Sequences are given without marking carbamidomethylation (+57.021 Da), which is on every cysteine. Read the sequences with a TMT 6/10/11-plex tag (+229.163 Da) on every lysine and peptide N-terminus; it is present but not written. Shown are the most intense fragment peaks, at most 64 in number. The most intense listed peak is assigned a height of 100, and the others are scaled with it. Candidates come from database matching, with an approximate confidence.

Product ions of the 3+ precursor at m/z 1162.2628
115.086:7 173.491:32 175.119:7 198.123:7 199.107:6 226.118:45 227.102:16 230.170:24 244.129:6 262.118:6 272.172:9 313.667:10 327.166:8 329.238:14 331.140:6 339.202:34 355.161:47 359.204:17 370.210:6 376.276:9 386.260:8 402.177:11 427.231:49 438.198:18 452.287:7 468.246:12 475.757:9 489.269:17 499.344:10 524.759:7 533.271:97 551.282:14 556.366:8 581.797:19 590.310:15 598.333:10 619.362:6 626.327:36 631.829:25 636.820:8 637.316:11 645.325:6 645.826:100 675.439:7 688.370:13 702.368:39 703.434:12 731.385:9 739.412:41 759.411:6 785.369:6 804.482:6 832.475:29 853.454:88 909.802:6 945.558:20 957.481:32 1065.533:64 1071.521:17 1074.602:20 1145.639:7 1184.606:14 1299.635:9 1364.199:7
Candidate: MQHLNPDPQLIPEQITTDINPECLVSPR
Probability: 99%
Next best: nothing close
Mods: only the fixed ones | Theoretical neutral mass: 3483.7693 Da | Precursor mass error: -0.8 ppm | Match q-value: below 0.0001 | Neutral mass: 3483.767 Da
Ions assigned: y1 (175.119) | PQ-28 internal (198.123) | PE-28 internal (199.107) | PQ internal (226.118) | PE internal (227.102) | cleaved tag (230.170) | y2 (272.172) | b3(2+) (313.667) | PQL internal (339.202) | PEQ internal (355.161) | y3 (359.204) | b4(2+) (370.210) | b5(2+) (427.231) | PDPQ internal (438.198) | PQLI internal (452.287) | IPEQ internal (468.246) | b6(2+) (475.757) | b2 (489.269) | b7-17(2+) (524.759) | b7(2+) (533.271) | PDPQL internal (551.282) | b8(2+) (581.797) | a3 (598.333) | b3 (626.327) | b9-18(2+) (636.820) | b9-17(2+) (637.316) | b9(2+) (645.826) | b10(2+) (702.368) | y6 (731.385) | b4 (739.412) | b5 (853.454) | y8 (957.481) | b7 (1065.533) | y9 (1071.521) | y10 (1184.606) | y11 (1299.635)

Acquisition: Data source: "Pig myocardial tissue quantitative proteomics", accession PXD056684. Taxonomy: Sus scrofa domesticus. Conditions of this sample: strain: Large White; material: myocardial tissue. Peptides were produced with trypsin as the protease. The fragmentation method was HCD, and the measurements were made on Orbitrap Fusion.